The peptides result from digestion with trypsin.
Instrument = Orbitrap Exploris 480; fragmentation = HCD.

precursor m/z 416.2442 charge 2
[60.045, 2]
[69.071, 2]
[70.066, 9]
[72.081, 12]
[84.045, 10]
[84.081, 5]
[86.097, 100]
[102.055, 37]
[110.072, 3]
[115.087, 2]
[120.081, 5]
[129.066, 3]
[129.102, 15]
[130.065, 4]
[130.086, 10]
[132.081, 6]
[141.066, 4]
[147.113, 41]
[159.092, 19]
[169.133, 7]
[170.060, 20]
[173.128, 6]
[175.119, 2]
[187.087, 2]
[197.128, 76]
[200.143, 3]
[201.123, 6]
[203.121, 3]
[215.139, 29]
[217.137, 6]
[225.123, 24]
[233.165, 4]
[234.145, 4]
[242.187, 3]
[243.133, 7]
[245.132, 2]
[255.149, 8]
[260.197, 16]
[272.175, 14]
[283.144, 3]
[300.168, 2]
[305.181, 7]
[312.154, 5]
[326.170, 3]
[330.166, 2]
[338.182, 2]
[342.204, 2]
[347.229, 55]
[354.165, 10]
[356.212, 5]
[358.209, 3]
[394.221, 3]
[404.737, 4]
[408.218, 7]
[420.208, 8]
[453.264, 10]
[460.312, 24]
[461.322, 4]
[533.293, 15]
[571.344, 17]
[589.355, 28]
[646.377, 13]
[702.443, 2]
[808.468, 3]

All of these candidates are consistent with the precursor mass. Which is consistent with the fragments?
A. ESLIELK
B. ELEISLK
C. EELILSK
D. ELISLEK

B (ELEISLK).

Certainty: 0.99
Peak labels: 86.097 (imm. L/I) | 347.229 (y3+) | 147.113 (y1+) | 102.055 (a1+) | 215.139 (a2+) | 589.355 (y5+) | 225.123 (b2-H2O+) | 460.312 (y4+) | 571.344 (y5-H2O+) | 260.197 (y2+) | 129.102 (y1-H2O+) | 130.086 (y1-NH3+) | 84.045 (imm. E-H2O) | 354.165 (b3-H2O+) | 243.133 (b2+) | 201.123 (internal IS) | 173.128 (internal IS-CO) | 84.081 (imm. K-NH3) | 312.154 (internal EIS-H2O) | 242.187 (y2-H2O+) | 60.045 (imm. S) | 330.166 (internal EIS) | 702.443 (y6+)
Looks chimeric with: WLIDASK, 2+, precursor 416.73. Ions: 234.145 (y2+) | 300.168 (b2+) | 305.181 (y3+) | 420.208 (y4+) | 533.293 (y5+) | 646.377 (y6+)